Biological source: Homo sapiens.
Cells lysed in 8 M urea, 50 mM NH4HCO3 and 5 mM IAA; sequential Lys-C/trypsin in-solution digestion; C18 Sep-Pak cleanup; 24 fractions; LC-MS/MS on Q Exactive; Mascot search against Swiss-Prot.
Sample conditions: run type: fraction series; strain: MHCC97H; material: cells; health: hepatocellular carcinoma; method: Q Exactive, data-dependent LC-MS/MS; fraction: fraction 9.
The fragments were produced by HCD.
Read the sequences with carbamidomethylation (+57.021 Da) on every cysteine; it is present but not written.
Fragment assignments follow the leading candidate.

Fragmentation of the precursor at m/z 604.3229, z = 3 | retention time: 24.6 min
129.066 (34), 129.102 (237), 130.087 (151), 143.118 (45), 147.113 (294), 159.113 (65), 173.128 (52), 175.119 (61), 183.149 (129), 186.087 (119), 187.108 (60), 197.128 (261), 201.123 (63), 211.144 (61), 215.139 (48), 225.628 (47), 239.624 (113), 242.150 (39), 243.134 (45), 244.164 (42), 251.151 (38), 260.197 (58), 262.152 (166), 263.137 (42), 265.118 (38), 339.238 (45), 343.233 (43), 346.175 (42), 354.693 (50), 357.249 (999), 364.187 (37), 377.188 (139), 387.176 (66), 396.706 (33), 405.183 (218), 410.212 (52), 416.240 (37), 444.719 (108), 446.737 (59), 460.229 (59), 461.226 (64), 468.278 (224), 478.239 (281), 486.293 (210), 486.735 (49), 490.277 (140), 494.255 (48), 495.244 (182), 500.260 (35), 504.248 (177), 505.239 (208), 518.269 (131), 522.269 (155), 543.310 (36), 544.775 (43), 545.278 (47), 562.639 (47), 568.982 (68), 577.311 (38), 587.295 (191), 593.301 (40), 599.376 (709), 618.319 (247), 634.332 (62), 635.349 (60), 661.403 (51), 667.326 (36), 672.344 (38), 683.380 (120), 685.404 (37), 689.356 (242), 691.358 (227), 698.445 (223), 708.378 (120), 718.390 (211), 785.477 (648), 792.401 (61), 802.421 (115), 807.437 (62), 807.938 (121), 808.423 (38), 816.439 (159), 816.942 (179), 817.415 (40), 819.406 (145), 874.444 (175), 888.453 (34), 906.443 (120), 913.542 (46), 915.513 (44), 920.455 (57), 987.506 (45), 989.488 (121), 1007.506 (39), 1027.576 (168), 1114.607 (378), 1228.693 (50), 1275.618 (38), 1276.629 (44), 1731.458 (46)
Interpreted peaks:
y1+ +K 147.113
y2+ +I 260.197
y3+ +P 357.249
y4+ +E 486.293
y5+ +L 599.376
y6+ +V 698.445
y7+ +S 785.477
y8+ +Q 913.542
y10+ +GG 1027.576
y11+ +S 1114.607
y1-H2O+ 129.102
y1-NH3+ 130.087
y3-H2O+ 339.238
y4-H2O+ 468.278
Plausible peptides:
1. [Acetyl]-M[Oxidation]SGLHISGGQSVLEPIK (confidence 90%)
Formula: C78H131N21O26S | Backbone bonds with an ion: 10 of 16 | From protein: Zinc finger protein 638 (ZNF638, Q14966) | Neutral mass: 1809.947 Da | Residues whose order the peaks leave open: M1-I6